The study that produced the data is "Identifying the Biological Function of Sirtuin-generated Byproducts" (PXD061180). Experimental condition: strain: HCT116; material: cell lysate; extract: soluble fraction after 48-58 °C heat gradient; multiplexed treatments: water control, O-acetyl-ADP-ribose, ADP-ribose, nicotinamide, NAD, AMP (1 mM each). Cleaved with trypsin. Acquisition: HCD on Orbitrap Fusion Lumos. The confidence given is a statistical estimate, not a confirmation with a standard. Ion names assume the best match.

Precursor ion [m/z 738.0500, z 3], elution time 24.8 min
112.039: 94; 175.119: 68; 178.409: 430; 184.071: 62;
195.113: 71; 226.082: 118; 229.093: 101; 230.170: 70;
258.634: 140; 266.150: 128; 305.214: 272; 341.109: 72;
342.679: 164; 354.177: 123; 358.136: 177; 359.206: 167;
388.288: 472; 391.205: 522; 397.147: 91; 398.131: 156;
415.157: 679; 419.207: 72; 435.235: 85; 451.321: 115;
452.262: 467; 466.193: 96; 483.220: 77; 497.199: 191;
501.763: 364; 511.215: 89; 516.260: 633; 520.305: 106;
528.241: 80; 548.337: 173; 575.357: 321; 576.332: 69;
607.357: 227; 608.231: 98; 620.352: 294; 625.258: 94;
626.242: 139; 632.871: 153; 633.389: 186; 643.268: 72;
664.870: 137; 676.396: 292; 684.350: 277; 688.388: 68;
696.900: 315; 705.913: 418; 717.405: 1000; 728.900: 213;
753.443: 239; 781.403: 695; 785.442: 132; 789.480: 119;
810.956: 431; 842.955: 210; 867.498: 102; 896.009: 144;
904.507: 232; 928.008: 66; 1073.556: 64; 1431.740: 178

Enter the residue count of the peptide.
Number of residues: 17.

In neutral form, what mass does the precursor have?
It is 2211.128 Da, since (m/z − 1.00728) × 3 gives that value.

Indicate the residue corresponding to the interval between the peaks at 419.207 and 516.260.
The peaks are 97.053 apart, matching proline (P) with residue mass 97.053.

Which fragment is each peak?
  175.119 y(1)+ +R
  419.207 y(3)+ +PM(ox)
  516.260 y(4)+ +P
  258.634 y(4)++
  684.350 y(6)+ +PA
  342.679 y(6)++
  781.403 y(7)+ +P
  391.205 y(7)++
  607.357 y(8)++ +K(tmtpro)
  664.870 y(9)++ +D
  728.900 y(10)++ +Q
  785.442 y(11)++ +I
  842.955 y(12)++ +D
  928.008 y(14)++ +GL
  358.136 b(3)+ +(ac)-SNN
  415.157 b(4)+ +G
  528.241 b(5)+ +L
  643.268 b(6)+ +D
  1431.740 b(10)+
  452.262 y(4)-CH4SO+
  620.352 y(6)-CH4SO+
  717.405 y(7)-CH4SO+
  359.206 y(7)-CH4SO++
  575.357 y(8)-CH4SO++
  632.871 y(9)-CH4SO++
  696.900 y(10)-CH4SO++
  753.443 y(11)-CH4SO++
  810.956 y(12)-CH4SO++
  896.009 y(14)-CH4SO++
  226.082 b(2)-H2O+
  341.109 b(3)-NH3+
  397.147 b(4)-H2O+
  398.131 b(4)-NH3+
  511.215 b(5)-NH3+
  625.258 b(6)-H2O+
  626.242 b(6)-NH3+
  195.113 int. PP
  229.093 int. NN
  266.150 int. PPA
  548.337 int. DK(tmtpro)
  676.396 int. QDK(tmtpro)
  789.480 int. IQDK(tmtpro)
  305.214 tag ion

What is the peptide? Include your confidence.
(ac)-SNNGLDIQDK(tmtpro)PPAPPM(ox)R
Est. probability: 99%

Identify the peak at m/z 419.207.
mz=419.207; ion=y(3)+; description=the last 3 residues (PMR), charge 1+

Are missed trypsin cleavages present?
None present.

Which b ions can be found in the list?
b3, b4, b5, b6 and b10.